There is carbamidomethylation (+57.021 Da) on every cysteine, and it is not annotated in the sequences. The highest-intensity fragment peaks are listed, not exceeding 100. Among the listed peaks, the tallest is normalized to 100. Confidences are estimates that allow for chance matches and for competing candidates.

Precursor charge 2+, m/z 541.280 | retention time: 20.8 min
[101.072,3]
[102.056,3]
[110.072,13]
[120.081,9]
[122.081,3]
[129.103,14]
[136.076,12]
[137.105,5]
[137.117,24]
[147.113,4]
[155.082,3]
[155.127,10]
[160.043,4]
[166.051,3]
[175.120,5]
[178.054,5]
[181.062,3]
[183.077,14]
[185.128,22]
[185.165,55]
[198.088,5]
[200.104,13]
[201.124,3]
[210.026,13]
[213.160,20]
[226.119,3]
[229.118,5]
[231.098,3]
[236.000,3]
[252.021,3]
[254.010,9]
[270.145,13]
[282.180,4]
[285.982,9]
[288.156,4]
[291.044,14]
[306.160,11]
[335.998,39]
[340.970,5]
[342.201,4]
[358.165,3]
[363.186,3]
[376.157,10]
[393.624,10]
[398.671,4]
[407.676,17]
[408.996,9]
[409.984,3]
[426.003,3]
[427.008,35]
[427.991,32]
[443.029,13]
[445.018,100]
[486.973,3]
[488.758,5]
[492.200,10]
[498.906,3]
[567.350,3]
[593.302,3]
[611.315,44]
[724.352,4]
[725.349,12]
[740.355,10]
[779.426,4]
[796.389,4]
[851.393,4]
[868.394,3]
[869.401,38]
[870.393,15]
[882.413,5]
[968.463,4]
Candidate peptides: {"IVEEPQSNR[Label:13C(6)15N(4)]": "99%"}
PTMs: a heavy SILAC label on R9; Molecular formula: C38[13C]6H74N10[15N]4O17; Matched intensity: 27%; Bond coverage: 5 of 8; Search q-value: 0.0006; Protein match: Serine/threonine-protein kinase OSR1 (OXSR1, O95747); Neutral mass: 1080.545 Da; Stretches of unproven order: P5-N8
Identified fragments: a2 (185.165), y5 (611.315), y7 (869.401), y1 (185.128), b2 (213.160), y5++ (306.160), y6 (740.355), b3 (342.201), y8 (968.463), y7-H2O (851.393), y5-H2O (593.302), imm(Q) (101.072), imm(E) (102.056)

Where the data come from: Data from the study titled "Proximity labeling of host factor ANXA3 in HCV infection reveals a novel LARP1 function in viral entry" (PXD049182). Experimental condition: organism: Homo sapiens; hepatitis C virus; strain: Huh7.5; material: cell lysate streptavidin pull-down; extract: biotinylated proteins, streptavidin enrichment, in-gel trypsin digest. Digestion enzyme: trypsin. Acquisition: HCD on Q Exactive.